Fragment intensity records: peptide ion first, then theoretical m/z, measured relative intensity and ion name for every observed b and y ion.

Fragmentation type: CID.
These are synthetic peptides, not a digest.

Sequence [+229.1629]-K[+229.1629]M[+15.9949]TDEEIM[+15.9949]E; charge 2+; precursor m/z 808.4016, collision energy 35
295.096/5[y2]  408.180/5[y3]  475.773/28[b4^2]  537.222/1[y4]  540.294/12[b5^2]  587.428/10[b1]
604.815/46[b6^2]  661.357/60[b7^2]  666.265/6[y5]  734.464/100[b2]  781.292/15[y6]  835.511/3[b3]
882.340/1[y7]  950.538/17[b4]  1029.375/2[y8]  1079.581/5[b5]  1208.623/8[b6]  1321.707/12[b7]

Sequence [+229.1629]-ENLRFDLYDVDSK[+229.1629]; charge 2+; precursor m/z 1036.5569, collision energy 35
359.213/1[b1]  376.276/4[y1]  463.308/59[y2]  473.256/1[b2]  502.772/1[b6^2]  578.335/5[y3]
586.340/2[b3]  677.403/36[y4]  698.359/6[b9^2]  742.441/4[b4]  743.891/2[y10^2]  747.893/1[b10^2]
792.430/5[y5]  800.433/2[y11^2]  805.407/16[b11^2]  848.923/3[b12^2]  857.454/17[y12^2]  889.509/2[b5]
955.493/4[y6]  1004.536/100[b6]  1068.578/33[y7]  1117.620/3[b7]  1183.604/3[y8]  1280.684/5[b8]
1330.673/5[y9]  1395.711/54[b9]  1494.779/4[b10]  1609.806/60[b11]  1696.838/3[b12]  1713.901/2[y12]

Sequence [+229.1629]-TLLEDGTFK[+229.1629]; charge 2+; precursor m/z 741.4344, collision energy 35
331.218/14[b1]  376.276/13[y1]  444.302/22[b2]  523.344/13[y2]  557.386/22[b3]  624.392/7[y3]
681.413/100[y4]  686.429/25[b4]  796.440/24[y5]  801.456/86[b5]  858.477/4[b6]  925.483/23[y6]
959.525/7[b7]  1038.567/19[y7]  1106.593/5[b8]  1151.651/12[y8]

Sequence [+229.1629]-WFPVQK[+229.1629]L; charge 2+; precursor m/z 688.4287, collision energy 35
358.747/1[y4^2]  407.273/2[y5^2]  416.250/46[b1]  480.808/4[y6^2]  489.360/11[y2]  563.318/51[b2]
617.418/15[y3]  622.881/51[b6^2]  660.371/94[b3]  716.487/5[y4]  759.439/6[b4]  813.540/100[y5]
887.498/6[b5]  960.608/52[y6]

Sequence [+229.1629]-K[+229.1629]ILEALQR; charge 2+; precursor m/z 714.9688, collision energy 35
303.178/7[y2]  416.262/15[y3]  471.823/31[b4^2]  487.299/100[y4]  507.342/58[b5^2]  563.884/38[b6^2]
587.428/42[b1]  616.341/27[y5]  627.913/65[b7^2]  700.512/28[b2]  729.425/17[y6]  813.596/23[b3]
842.509/38[y7]  942.639/94[b4]  1013.676/23[b5]  1126.760/26[b6]  1254.819/43[b7]

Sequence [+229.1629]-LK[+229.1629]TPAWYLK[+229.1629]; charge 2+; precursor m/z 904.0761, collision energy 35
343.254/8[b1]  376.276/48[y1]  485.328/10[b5^2]  489.360/42[y2]  578.368/17[b6^2]  652.423/39[y3]
659.900/25[b7^2]  700.512/64[b2]  716.442/43[b8^2]  732.953/24[y8^2]  801.560/62[b3]  838.502/31[y4]
909.540/4[y5]  969.650/25[b5]  1006.592/100[y6]  1107.640/40[y7]  1155.729/30[b6]  1318.792/33[b7]
1431.876/33[b8]  1464.898/15[y8]

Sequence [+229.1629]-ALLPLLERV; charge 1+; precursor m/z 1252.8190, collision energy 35
414.291/40[b2]  516.314/3[y4]  527.375/100[b3]  624.428/9[b4]  629.398/2[y5]  726.451/23[y6]
737.512/48[b5]  839.535/13[y7]  850.596/48[b6]  952.619/10[y8]  979.639/91[b7]  1135.740/86[b8]

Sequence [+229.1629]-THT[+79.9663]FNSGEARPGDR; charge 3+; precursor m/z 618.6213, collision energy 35
175.119/6[y1]  234.642/2[b2^2]  290.146/3[y2]  300.664/2[y5^2]  331.218/5[b1]  336.183/34[y6^2]
400.704/1[y7^2]  429.215/8[y8^2]  444.220/17[y4]  455.705/3[b5^2]  468.277/11[b2]  472.731/7[y9^2]
499.221/3[b6^2]  527.731/2[b7^2]  529.752/15[y10^2]  592.253/78[b8^2]  600.321/36[y5]  603.286/100[y11^2]
627.771/1[b9^2]  649.291/2[b3]  671.358/1[y6]  693.794/4[y12^2]  705.822/9[b10^2]  754.348/2[b11^2]
762.323/4[y13^2]  782.859/11[b12^2]  796.359/1[b4]  800.401/19[y7]  840.372/60[b13^2]  910.402/3[b5]
1183.498/2[b8]

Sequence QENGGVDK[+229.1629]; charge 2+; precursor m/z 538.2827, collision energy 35
258.108/8[b2]  324.200/3[y4^2]  352.711/4[y5^2]  372.151/4[b3]  376.276/34[y1]  409.732/18[y6^2]
429.173/4[b4]  474.253/100[y7^2]  486.194/2[b5]  491.303/39[y2]  585.263/3[b6]  590.371/9[y3]
647.393/5[y4]  700.290/12[b7]  704.414/5[y5]  818.457/7[y6]  947.500/19[y7]